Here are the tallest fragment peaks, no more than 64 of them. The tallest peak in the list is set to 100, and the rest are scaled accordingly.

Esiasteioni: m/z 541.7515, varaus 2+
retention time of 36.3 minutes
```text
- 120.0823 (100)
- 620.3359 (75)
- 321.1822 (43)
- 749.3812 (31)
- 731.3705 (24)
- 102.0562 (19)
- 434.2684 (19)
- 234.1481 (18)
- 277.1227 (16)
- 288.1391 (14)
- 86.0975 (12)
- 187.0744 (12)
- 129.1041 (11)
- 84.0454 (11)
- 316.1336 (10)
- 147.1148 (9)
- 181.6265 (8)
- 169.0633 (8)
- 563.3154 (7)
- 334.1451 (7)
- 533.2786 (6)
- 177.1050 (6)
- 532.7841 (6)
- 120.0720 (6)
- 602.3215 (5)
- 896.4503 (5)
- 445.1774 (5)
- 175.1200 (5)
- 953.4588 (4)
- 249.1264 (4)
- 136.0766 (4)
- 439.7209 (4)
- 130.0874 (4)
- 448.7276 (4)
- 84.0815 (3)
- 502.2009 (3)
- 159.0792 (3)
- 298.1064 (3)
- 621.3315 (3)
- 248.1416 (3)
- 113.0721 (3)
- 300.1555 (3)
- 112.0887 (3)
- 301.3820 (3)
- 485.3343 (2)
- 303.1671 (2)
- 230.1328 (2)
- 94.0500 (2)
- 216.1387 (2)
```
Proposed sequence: EGFEGEISSK (confident)
Modifications: none
Calculated mass: 1081.4928 Da
Precursor mass error: -4.0 ppm
Cleavages seen: 8 of 9
Measured neutral mass: 1081.488 Da
Peak assignments:
```text
- 120.0823 (100) [imm(F)]
- 620.3359 (75) [y6]
- 321.1822 (43) [y3]
- 749.3812 (31) [y7]
- 731.3705 (24) [y7-H2O]
- 102.0562 (19) [a1]
- 434.2684 (19) [y4]
- 234.1481 (18) [y2]
- 277.1227 (16) [int. FE]
- 288.1391 (14) [?]
- 86.0975 (12) [imm(L/I)]
- 187.0744 (12) [b2]
- 129.1041 (11) [y1-H2O]
- 84.0454 (11) [imm(E-H2O)]
- 316.1336 (10) [b3-H2O]
- 147.1148 (9) [y1]
- 181.6265 (8) [?]
- 169.0633 (8) [b2-H2O]
- 563.3154 (7) [y5]
- 334.1451 (7) [b3]
- 533.2786 (6) [?]
- 177.1050 (6) [?]
- 532.7841 (6) [?]
- 120.0720 (6) [?]
- 602.3215 (5) [y6-H2O]
- 896.4503 (5) [y8]
- 445.1774 (5) [b4-H2O]
- 175.1200 (5) [?]
- 953.4588 (4) [?]
- 249.1264 (4) [int. FE-CO]
- 136.0766 (4) [?]
- 439.7209 (4) [y8-H2O++]
- 130.0874 (4) [y1-NH3]
- 448.7276 (4) [y8++]
- 84.0815 (3) [imm(K-NH3)]
- 502.2009 (3) [b5-H2O]
- 159.0792 (3) [a2]
- 298.1064 (3) [?]
- 621.3315 (3) [?]
- 248.1416 (3) [?]
- 113.0721 (3) [?]
- 300.1555 (3) [?]
- 112.0887 (3) [?]
- 301.3820 (3) [?]
- 485.3343 (2) [?]
- 303.1671 (2) [y3-H2O]
- 230.1328 (2) [?]
- 94.0500 (2) [?]
- 216.1387 (2) [y2-H2O]
```

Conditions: The sample analysed here came from Arabidopsis thaliana. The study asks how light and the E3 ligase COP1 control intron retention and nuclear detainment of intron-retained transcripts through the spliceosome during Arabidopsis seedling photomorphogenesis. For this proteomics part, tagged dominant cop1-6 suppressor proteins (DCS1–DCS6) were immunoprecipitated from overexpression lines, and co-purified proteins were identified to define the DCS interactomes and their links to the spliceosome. Experimental condition: genotype: DCS3 overexpression (HA tag); treatment: immunoprecipitation bait DCS3 (HA tag). Enzymatic digestion was performed using trypsin. Peptides were fragmented with HCD and the spectra were recorded on Orbitrap Fusion.